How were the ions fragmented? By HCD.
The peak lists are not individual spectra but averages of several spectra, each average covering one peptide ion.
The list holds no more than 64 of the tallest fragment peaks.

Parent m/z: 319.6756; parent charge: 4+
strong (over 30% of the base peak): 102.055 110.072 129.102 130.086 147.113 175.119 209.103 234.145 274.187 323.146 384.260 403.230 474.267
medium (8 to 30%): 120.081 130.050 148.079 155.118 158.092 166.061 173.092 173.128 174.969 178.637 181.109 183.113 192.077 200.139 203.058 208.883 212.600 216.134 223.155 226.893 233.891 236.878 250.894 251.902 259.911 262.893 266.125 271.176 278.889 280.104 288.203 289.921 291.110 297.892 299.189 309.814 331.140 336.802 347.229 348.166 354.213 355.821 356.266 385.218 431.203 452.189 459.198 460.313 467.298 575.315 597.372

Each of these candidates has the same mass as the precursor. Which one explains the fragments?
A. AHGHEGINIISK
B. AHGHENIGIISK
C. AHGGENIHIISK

Chosen: C (AHGGENIHIISK). Matched b and y ions by option: 6 for A, 6 for B and 10 for C.

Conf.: confident
Ion assignments:
102.055	E immonium
110.072	H immonium
129.102	y1-H2O
130.086	y1-NH3
147.113	y1
181.109	a2
209.103	b2
216.134	y2-H2O
234.145	y2
266.125	b3
299.189	y5²⁺
323.146	b4
347.229	y3
452.189	b5
460.313	y4
597.372	y5